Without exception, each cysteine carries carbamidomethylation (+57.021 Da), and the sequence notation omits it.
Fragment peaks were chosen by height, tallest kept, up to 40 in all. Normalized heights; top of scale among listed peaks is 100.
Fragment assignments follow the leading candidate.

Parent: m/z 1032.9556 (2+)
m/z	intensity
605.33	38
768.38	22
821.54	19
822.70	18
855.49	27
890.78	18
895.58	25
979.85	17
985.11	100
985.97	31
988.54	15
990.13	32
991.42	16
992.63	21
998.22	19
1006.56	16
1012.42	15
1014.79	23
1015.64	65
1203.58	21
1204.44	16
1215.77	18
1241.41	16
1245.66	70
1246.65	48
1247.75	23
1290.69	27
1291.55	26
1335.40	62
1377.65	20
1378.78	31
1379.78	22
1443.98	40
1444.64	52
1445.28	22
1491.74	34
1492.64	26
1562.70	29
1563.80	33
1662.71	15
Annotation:
* 605.33 = y(7)
* 1491.74 = y(15)
* 1563.80 = y(16)+i
* 1562.70 = y(16)
* 1290.69 = y(13)
* 855.49 = y(9)
* 1291.55 = y(13)+i
* 1492.64 = y(15)+i
* 895.58 = y(18)^2
* 768.38 = y(8)
* 1203.58 = y(12)
* 1377.65 = y(14)
* 1204.44 = y(12)+i
Sequence: FQQVANSSCTSSYGGTASGR, very likely
Mods: only the fixed ones
Precursor mass error: -0.0 ppm
Cleavages seen: 9 of 19
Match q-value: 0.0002
Taxon: Chlamydomonas reinhardtii

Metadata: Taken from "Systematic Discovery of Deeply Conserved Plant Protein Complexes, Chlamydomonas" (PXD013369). This sample is of Chlamydomonas reinhardtii origin. Recorded for this sample: run type: fraction series; strain: UTEX 2337 (cell wall-less); material: whole cells; extract: nuclear extract (CelLytic PN kit); method: size exclusion fractionation (BioSep-SEC-s4000), Orbitrap Fusion; fraction: 27. Cleaved with trypsin. Fragment tolerance: 0.5 m/z.